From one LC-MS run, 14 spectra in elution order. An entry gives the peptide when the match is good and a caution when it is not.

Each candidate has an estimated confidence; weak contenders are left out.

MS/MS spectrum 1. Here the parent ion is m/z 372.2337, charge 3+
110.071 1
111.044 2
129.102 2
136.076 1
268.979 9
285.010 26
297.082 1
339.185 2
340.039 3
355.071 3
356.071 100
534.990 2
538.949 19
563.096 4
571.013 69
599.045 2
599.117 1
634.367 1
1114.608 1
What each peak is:
634.367  y5
136.076  imm. Y
Call: KRPVPAKRY
ID confidence: weak, 60%
Could also be: none of these - weak, 40%

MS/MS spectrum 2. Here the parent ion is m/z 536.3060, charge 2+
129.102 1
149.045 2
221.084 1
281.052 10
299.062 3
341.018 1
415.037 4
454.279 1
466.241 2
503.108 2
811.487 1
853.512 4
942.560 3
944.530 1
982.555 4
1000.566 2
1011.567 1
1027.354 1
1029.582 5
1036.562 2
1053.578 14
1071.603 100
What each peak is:
942.560  y8
853.512  b7
982.555  b8 +E
1071.603  parent
Call: EARRALREA
ID confidence: strong, 90%
Could also be: n/a

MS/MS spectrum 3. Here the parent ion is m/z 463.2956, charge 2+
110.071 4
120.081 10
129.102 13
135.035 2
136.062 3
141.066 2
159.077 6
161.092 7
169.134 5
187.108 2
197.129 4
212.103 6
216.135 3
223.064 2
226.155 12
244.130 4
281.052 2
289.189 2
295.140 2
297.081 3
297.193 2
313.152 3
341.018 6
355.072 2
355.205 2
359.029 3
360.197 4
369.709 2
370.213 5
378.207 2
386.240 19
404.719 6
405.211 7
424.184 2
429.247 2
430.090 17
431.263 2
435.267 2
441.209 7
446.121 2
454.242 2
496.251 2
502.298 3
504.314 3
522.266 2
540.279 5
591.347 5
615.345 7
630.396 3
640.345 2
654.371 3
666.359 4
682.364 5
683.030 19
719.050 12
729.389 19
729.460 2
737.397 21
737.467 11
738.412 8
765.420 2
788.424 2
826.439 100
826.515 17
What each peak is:
431.263  y4
216.135  y4 2+
502.298  y5 +A
630.396  y6 +K
729.460  y7 +V
826.515  y8 +P
197.129  b2 +VP
737.467  b7
169.134  a2
Call: VPVKAKNVA
ID confidence: strong, 90%
Could also be: n/a
Likely co-fragmented peptide: VPNTQPKAA (2+, m/z 463.26): y2 161.092, y3 289.189, y4 386.240, b5 540.279, y6 615.345, y7 729.389, y8 826.439

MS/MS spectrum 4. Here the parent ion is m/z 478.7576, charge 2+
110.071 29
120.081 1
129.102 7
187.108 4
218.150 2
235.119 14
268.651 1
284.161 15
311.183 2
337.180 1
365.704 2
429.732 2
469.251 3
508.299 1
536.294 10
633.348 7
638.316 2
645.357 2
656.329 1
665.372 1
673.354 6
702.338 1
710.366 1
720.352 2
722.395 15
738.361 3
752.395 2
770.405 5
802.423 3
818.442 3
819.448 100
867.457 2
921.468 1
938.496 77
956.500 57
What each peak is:
187.108  y2 +PA
284.161  y3 +P
665.372  y6 +RPQ
722.395  y7 +G
819.448  y8 +P
235.119  b2 +HP
673.354  b6
337.180  b6 2+
770.405  b7 +P
867.457  b8 +P
802.423  y8-NH3
656.329  b6-NH3
752.395  b7-H2O
645.357  a6
956.500  parent
311.183  PGR internal
536.294  PGRPQ internal
633.348  PGRPQP internal
110.071  imm. H
Call: HPGRPQPPA
ID confidence: very strong, 99%
Could also be: n/a

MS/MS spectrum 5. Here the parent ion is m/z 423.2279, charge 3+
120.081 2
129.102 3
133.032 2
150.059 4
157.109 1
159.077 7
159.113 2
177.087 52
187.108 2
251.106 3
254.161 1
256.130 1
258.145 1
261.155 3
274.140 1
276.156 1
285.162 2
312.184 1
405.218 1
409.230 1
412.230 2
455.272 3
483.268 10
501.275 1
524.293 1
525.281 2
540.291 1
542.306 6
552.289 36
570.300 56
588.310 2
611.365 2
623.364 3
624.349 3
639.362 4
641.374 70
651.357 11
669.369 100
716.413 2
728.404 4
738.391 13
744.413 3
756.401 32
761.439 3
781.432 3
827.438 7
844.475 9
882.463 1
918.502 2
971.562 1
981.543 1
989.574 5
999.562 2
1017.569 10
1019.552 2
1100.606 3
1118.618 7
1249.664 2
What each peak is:
150.059  y1 +M
251.106  y2 +T
588.310  b5
409.230  b7 2+ +KT
918.502  b8 +T
1017.569  b9 +V
1118.618  b10 +T
570.300  b5-H2O
999.562  b9-H2O
1100.606  b10-H2O
989.574  a9
Call: RSSKEKTTVTM
ID confidence: very strong, 99%
Could also be: n/a

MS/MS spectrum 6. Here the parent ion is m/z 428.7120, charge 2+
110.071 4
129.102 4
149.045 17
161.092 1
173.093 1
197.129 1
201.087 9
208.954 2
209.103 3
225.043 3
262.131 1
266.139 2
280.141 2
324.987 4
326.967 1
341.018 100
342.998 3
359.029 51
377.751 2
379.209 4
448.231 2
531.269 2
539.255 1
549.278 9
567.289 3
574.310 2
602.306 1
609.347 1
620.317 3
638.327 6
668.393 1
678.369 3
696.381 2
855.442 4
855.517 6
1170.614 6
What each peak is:
209.103  b2 +HA
280.141  b3 +A
379.209  b4 +V
567.289  b6 +ST
638.327  b7 +A
201.087  y2-H2O
262.131  b3-H2O
448.231  b5-H2O
549.278  b6-H2O
620.317  b7-H2O
110.071  imm. H
Call: HAAVSTAEA
ID confidence: very strong, 99%
Could also be: n/a

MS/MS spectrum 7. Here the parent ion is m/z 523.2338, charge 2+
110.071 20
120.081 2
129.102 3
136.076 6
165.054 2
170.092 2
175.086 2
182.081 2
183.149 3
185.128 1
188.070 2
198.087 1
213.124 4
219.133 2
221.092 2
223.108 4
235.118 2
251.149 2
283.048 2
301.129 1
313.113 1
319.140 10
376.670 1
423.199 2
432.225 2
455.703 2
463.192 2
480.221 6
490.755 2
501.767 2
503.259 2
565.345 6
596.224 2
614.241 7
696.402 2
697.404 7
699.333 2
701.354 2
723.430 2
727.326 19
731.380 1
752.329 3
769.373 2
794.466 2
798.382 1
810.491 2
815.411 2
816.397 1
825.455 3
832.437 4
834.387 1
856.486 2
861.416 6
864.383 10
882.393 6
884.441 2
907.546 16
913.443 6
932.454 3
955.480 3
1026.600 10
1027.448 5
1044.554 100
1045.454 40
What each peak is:
182.081  y1 +Y
319.140  y2 +H
432.225  y3 +L
503.259  y4 +A
313.113  b3 +(pyro)-QSN
614.241  b6 +ETA
727.326  b7 +L
864.383  b8 +H
301.129  y2-H2O
596.224  b6-H2O
699.333  a7
1045.454  parent
110.071  imm. H
136.076  imm. Y
Call: (pyro)-QSNETALHY
ID confidence: very strong, 99%
Could also be: n/a

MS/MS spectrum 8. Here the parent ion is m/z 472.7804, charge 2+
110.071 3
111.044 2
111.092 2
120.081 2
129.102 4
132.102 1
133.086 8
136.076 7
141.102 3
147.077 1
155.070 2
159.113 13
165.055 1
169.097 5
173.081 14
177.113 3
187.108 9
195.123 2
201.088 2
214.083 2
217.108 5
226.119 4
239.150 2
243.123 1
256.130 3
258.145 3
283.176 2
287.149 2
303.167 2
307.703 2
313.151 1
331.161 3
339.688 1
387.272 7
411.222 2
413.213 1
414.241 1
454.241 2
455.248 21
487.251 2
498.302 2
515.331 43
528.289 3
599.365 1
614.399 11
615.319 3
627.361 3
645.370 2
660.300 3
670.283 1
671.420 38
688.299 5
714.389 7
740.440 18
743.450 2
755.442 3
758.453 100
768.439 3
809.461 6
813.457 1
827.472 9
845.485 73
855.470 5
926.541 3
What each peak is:
132.102  y1 +L
387.272  y3 +RV
515.331  y4 +Q
614.399  y5 +V
307.703  y5 2+
671.420  y6 +G
758.453  y7 +S
845.485  y8 +S
187.108  b2 +VS
331.161  b4 +SG
714.389  b7 +VQR
813.457  b8 +V
498.302  y4-NH3
740.440  y7-H2O
827.472  y8-H2O
414.241  y8-H2O 2+
169.097  b2-H2O
256.130  b3-H2O
313.151  b4-H2O
159.113  a2
303.167  a4
Call: VSSGVQRVL
ID confidence: very strong, 99%
Could also be: n/a

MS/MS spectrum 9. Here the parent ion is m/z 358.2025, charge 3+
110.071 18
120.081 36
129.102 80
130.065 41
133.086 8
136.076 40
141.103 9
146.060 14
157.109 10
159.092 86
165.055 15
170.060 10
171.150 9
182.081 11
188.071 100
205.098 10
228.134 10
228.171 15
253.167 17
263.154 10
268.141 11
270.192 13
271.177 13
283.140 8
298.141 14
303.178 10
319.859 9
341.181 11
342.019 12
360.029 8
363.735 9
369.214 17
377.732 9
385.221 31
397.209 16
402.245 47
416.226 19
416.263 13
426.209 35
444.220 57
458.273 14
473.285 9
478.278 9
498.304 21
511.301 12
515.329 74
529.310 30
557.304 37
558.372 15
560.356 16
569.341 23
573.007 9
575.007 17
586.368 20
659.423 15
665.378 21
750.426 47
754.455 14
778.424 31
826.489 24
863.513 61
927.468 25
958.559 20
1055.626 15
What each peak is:
205.098  y1 +W
473.285  b4
586.368  b5 +I
754.455  b7 +PA
377.732  b7 2+
927.468  y8-NH3
569.341  b5-NH3
369.214  b7-NH3 2+
558.372  a5
159.092  imm. W
Call: KSRTIPANW
ID confidence: strong, 90%
Could also be: n/a

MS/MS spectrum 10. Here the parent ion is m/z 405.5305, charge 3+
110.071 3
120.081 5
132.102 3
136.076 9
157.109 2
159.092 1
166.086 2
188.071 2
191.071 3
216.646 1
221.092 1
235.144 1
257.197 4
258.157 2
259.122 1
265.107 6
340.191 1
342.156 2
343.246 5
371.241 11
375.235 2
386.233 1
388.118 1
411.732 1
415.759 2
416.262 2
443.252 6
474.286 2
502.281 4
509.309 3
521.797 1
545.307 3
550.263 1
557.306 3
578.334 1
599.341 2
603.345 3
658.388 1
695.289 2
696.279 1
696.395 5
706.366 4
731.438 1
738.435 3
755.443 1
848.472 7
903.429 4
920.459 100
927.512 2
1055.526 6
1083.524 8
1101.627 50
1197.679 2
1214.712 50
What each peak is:
342.156  y2 +HW
258.157  b2 +RT
371.241  b3 +L
502.281  b4 +M
695.289  y5-H2O
696.279  y5-NH3
343.246  a3
474.286  a4
110.071  imm. H
159.092  imm. W
Call: RTLMENQHW
ID confidence: strong, 90%
Could also be: n/a

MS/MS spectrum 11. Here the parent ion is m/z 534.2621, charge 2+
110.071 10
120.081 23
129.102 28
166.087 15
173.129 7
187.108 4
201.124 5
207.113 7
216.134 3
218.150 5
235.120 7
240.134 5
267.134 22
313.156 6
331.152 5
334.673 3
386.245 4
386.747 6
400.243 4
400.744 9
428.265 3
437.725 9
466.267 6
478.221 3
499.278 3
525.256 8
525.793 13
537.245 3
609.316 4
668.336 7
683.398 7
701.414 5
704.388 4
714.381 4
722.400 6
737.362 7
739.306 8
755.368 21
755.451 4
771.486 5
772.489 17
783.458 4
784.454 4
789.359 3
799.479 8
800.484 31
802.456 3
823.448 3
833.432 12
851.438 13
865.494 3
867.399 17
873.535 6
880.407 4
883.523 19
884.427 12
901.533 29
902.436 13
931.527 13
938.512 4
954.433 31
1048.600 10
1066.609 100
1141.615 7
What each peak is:
166.087  y1 +F
313.156  y2 +F
537.245  y4 +HS
739.306  y6 +SD
867.399  y7 +K
954.433  y8 +S
201.124  b2 +LS
668.336  b6
334.673  b6 2+
755.368  b7 +S
902.436  b8 +F
737.362  b7-H2O
884.427  b8-H2O
173.129  a2
525.256  parent-H2O 2+
110.071  imm. H
120.081  imm. F
Call: LSKSDHSFF
ID confidence: very strong, 99%
Could also be: n/a
Likely co-fragmented peptide: HPNLFIEKA (2+, m/z 534.80): y2 218.150, b2 235.120, b5 609.316, b6 722.400, b7 851.438, y8 931.527

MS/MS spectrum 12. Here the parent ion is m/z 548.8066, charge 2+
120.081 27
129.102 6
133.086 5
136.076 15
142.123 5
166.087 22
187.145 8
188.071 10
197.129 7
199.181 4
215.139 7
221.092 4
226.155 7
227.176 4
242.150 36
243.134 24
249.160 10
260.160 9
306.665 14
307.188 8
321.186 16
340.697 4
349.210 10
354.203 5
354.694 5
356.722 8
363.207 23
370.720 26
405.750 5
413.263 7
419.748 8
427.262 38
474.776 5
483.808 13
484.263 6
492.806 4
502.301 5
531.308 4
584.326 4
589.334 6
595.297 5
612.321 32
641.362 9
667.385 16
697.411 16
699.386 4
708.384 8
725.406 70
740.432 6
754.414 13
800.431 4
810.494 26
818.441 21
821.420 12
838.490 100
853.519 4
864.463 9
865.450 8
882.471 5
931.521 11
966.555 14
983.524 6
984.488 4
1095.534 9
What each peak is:
166.087  y1 +F
667.385  y5
754.414  y6 +S
882.471  y7 +Q
983.524  y8 +T
215.139  b2 +IT
818.441  b7
931.521  b8 +L
864.463  y7-H2O
865.450  y7-NH3
197.129  b2-H2O
800.431  b7-H2O
187.145  a2
502.301  PKYL internal
120.081  imm. F
136.076  imm. Y
Call: ITQSPKYLF
ID confidence: very strong, 99%
Could also be: n/a

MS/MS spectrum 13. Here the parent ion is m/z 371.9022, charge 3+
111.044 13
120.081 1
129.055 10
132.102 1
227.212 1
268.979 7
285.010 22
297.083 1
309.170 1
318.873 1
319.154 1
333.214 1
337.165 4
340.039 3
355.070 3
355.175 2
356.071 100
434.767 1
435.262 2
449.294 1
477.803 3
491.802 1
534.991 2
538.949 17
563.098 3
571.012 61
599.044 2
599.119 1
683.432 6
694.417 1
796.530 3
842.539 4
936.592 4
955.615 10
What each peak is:
132.102  y1 +L
842.539  y6
955.615  y7 +L
683.432  b6
435.262  b7 2+ +W
491.802  b8 2+ +L
333.214  b6-H2O 2+
Call: GTLRVRWLL
ID confidence: strong, 90%
Could also be: n/a

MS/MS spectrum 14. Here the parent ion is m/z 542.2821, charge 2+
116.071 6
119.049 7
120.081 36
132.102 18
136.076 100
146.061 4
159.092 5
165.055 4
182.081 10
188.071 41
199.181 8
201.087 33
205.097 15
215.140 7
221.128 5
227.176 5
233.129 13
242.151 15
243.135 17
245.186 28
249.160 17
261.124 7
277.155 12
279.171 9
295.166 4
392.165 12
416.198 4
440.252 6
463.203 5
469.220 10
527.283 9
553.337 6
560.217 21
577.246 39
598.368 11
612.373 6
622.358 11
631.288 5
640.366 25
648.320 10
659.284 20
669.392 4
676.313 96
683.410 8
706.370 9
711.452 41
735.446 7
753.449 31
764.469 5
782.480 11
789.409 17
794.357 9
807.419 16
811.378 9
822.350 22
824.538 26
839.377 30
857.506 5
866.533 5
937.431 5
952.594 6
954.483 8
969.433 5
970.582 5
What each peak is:
132.102  y1 +I
245.186  y2 +L
261.124  b2 +PY
392.165  b3 +M
463.203  b4 +A
577.246  b5 +N
676.313  b6 +V
839.377  b7 +Y
227.176  y2-H2O
560.217  b5-NH3
659.284  b6-NH3
822.350  b7-NH3
233.129  a2
648.320  a6
811.378  a7
249.160  YL-CO internal
277.155  YL internal
416.198  MANV internal
136.076  imm. Y
Call: PYMANVYLI
ID confidence: very strong, 99%
Could also be: n/a

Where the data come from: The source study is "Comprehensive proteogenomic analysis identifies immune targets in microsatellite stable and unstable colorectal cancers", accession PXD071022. Organism: Homo sapiens. Recorded for this sample: material: primary tumor tissue (colon); clinical group: colorectal adenocarcinoma; extract: HLA class I peptides (W6/32 immunoprecipitation). The peptides were analyzed without enzymatic digestion. MS used: Orbitrap Ascend.